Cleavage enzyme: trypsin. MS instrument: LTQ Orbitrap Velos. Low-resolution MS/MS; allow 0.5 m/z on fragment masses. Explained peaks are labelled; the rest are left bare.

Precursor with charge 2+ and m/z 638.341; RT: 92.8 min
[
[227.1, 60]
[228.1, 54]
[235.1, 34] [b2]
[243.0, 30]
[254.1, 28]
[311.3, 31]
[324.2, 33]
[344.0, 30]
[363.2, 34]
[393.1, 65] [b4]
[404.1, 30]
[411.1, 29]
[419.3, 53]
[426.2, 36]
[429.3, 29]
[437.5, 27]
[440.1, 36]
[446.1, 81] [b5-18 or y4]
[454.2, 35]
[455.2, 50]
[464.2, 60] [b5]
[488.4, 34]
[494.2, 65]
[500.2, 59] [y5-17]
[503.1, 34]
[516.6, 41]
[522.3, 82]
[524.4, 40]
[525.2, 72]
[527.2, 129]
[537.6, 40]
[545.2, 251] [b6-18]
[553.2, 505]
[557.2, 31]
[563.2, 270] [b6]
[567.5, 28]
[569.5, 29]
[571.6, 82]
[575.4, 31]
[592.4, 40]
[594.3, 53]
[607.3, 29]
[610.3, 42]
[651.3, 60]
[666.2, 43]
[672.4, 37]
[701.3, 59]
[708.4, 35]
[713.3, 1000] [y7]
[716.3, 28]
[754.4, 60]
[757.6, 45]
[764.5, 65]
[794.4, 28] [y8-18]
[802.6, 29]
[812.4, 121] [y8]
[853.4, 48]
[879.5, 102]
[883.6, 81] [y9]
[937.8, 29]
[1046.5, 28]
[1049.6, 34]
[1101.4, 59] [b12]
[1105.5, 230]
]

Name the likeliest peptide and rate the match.
FSSAAVPVADVGR
Confidence: 99%

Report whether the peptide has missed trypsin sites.
None present.

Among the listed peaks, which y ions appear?
y7, y8 and y9.

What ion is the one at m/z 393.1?
The peak at m/z 393.1 is b4: the first 4 residues (FSSA), charge 1+.

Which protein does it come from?
Dolicholphosphate-mannose synthase, putative (LdCL_360008300, A0A3S7XAA6), residues 170 to 182 (other genes whose proteins hold it: 2).